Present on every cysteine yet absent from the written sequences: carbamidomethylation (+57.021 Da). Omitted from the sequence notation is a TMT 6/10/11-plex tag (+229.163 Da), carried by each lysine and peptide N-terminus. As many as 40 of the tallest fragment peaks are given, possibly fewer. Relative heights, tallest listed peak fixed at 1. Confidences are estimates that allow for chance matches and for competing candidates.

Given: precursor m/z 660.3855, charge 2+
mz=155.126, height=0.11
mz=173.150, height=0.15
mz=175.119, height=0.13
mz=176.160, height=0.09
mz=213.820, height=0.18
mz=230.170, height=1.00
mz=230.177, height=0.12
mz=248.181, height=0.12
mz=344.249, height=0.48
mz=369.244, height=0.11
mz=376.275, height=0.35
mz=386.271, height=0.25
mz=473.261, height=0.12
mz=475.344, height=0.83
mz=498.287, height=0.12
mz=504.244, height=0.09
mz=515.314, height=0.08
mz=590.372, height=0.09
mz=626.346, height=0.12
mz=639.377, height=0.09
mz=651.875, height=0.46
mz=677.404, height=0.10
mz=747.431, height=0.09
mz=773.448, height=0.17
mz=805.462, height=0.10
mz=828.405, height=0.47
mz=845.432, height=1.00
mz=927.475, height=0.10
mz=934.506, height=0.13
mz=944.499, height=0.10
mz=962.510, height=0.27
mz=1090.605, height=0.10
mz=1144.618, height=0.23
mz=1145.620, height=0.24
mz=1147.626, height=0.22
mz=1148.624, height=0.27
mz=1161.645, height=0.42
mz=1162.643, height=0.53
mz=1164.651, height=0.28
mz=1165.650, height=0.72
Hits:
- REQSDVK (fairly high)
Modified residues: only the fixed ones | Molecular formula: C50[13C]8H100N14[15N]2O18 | Error: -3.5 ppm | Measured neutral mass: 1318.756 Da | Order taken from the database: none
Fragment assignments: whole tag at 230.170, y1 at 376.275, b1 at 386.271, y2 at 475.344, b2-NH3 at 498.287, b2 at 515.314, y3 at 590.372, b3-NH3 at 626.346, precursor-NH3^2+ at 651.875, y4 at 677.404, y5 at 805.462, b5-NH3 at 828.405, b5 at 845.432, b6-NH3 at 927.475, y6 at 934.506, b6 at 944.499

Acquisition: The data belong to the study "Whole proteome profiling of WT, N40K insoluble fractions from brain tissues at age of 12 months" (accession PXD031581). Biological source: Mus musculus. Sample details: run type: fraction series; material: hippocampus; time: 12 months of age; extract: RIPA-insoluble fraction (8 M urea, 2% SDS); tmt mix: wild type and N40K transgenic; fraction: 28. The digest was prepared with trypsin. Mass spectrometer: Q Exactive HF. Fragmentation method: HCD.